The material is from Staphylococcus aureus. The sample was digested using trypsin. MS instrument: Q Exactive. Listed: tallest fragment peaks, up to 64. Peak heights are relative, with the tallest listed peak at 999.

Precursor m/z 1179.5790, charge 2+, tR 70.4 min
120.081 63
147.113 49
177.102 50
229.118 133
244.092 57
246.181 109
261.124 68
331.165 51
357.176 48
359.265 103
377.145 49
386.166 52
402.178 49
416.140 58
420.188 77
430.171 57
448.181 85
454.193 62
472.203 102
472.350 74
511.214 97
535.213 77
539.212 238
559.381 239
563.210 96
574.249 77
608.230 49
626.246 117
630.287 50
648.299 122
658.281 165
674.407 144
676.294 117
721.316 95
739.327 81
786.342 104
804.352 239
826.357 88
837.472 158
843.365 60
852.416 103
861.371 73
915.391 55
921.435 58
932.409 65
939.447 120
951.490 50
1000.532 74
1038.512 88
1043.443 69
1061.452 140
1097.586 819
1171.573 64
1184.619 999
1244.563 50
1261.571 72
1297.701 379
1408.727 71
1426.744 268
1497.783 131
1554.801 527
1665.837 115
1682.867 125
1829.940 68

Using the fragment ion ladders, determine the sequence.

The precursor, m/z 1179.5790 with charge state 2+, has neutral mass 2357.143 Da.

y ladder (C-terminus first), start = water + proton (19.018):
y1 147.113: +128.095 = K
y2 246.181: +99.068 = V
y3 359.265: +113.084 = L/I
y4 472.350: +113.085 = L/I
y5 559.381: +87.031 = S
y6 674.407: +115.026 = D
y7 837.472: +163.065 = Y
y8 1000.532: +163.060 = Y
y9 1097.586: +97.054 = P
y10 1184.619: +87.033 = S
y11 1297.701: +113.082 = L/I
y12 1426.744: +129.043 = E
y13 1497.783: +71.039 = A
y14 1554.801: +57.018 = G
y15 1682.867: +128.066 = Q
y16 1829.940: +147.073 = F
The last y ion falls 528.21 short of MH+, which corresponds to a gap of unknown composition

b ladder (N-terminus first), start = proton (1.007):
b2 229.118: +228.111 = a gap that may be D + L/I, or E + V, or M + P (this step gives no order)
b ion 357.176: +128.058 = a gap that may be Q, or A + G (this step gives no order)
b ion 472.203: +115.027 = D
b ion 676.294: +204.091 = a gap that may be F + G (this step gives no order)
b ion 804.352: +128.058 = Q
b ion 861.371: +57.019 = G
b ion 932.409: +71.038 = A
b ion 1061.452: +129.043 = E
b ion 1261.571: +200.119 = a gap that may be L/I + S, or T + V (this step gives no order)

From b 472.203, y 1829.940 and the neutral mass: 57.01 = G

The steps fix {228.111}{128.058}DGFQGAELSPYYDSLLVK, where a mass stands for residues that they leave open. L = Leu or Ile.

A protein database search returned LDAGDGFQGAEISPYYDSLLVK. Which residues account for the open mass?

The gap of 228.111 is LD, calculated 228.111.
The gap of 128.058 is AG, calculated 128.059.
Calculated mass 2357.143 Da; observed 2357.143 Da.

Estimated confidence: 99%
Fragment ions: 120.081: immonium F; 147.113: y1; 229.118: b2; 244.092: internal DAG; 246.181: y2; 261.124: internal PY; 357.176: b4; 359.265: y3; 377.145: internal GDGF; 386.166: internal QGAE; 448.181: internal DGFQ; 454.193: b5-18; 472.203: b5; 472.350: y4; 511.214: b6-18; 539.212: internal PYYD; 559.381: y5; 626.246: internal PYYDS; 648.299: a7; 658.281: b7-18; 674.407: y6; 676.294: b7; 739.327: internal PYYDSL; 786.342: b8-18; 804.352: b8; 837.472: y7; 843.365: b9-18; 861.371: b9; 915.391: b10-17; 932.409: b10; 1000.532: y8; 1043.443: b11-18; 1061.452: b11; 1097.586: y9; 1184.619: y10; 1261.571: b13; 1297.701: y11; 1408.727: y12-18; 1426.744: y12; 1497.783: y13; 1554.801: y14; 1665.837: y15-17; 1682.867: y15; 1829.940: y16